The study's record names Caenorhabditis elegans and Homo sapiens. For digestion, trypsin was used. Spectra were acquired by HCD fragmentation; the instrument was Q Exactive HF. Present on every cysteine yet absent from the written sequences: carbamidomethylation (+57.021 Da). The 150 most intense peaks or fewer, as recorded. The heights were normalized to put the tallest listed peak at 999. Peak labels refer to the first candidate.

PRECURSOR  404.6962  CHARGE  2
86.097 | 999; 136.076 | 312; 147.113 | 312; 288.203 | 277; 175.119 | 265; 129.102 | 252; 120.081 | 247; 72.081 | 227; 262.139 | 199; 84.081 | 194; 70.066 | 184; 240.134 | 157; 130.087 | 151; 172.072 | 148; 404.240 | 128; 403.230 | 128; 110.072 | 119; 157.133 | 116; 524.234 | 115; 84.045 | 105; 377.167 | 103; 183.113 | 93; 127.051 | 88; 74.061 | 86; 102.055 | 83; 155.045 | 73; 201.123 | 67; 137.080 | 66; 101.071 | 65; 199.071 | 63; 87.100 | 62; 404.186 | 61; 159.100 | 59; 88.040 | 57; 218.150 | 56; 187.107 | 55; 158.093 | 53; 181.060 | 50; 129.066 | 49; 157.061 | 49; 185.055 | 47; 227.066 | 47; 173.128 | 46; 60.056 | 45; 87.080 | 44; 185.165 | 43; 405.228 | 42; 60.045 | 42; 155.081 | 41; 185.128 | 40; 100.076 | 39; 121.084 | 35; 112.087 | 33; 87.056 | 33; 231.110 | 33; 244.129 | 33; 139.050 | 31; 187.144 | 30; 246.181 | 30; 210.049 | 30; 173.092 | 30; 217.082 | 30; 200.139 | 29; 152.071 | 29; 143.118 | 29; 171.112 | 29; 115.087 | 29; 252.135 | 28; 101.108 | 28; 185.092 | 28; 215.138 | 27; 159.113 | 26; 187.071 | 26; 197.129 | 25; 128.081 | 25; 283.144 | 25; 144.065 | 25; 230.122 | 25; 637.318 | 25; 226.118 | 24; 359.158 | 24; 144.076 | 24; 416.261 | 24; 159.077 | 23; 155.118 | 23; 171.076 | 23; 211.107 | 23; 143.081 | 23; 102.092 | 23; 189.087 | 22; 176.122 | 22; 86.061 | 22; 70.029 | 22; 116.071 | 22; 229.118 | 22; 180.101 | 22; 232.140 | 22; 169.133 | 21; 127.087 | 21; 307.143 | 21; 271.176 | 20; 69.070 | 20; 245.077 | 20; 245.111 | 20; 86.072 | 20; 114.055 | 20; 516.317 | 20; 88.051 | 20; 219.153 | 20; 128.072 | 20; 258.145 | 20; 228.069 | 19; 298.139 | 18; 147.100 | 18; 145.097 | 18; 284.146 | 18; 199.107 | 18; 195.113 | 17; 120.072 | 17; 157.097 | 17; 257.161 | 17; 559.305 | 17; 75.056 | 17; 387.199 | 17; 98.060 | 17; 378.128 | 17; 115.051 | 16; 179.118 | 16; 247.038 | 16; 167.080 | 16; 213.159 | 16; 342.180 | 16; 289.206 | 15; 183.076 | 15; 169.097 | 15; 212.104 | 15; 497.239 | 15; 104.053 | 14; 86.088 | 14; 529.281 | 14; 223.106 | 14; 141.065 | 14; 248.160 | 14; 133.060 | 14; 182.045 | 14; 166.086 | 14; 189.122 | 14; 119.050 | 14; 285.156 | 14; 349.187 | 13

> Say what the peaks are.
84.081,imm K-NH3
86.097,imm L/I
87.056,imm N
87.100,imm L/I+i
88.040,imm D
101.108,imm K
120.081,imm F
121.084,imm F+i
129.102,y1-H2O
130.087,y1-NH3
144.076,a2
147.113,y1
155.045,b2-NH3
172.072,b2
244.129,y2-H2O
245.111,y2-NH3
257.161,a3
262.139,y2
285.156,b3
359.158,y3-H2O
377.167,y3
378.128,int FDD
524.234,y4
637.318,y5

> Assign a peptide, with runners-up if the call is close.
GNIFDDK - 0.98

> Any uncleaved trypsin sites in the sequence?
There are none.

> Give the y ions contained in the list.
y1, y2, y3, y4 and y5.

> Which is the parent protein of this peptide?
Fucose-specific lectin (CELE_F52E4.5, Q20675, Caenorhabditis elegans), residues 283 to 289.

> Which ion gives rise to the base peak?
That peak, m/z 86.097, is imm L/I: the immonium ion of leucine or isoleucine.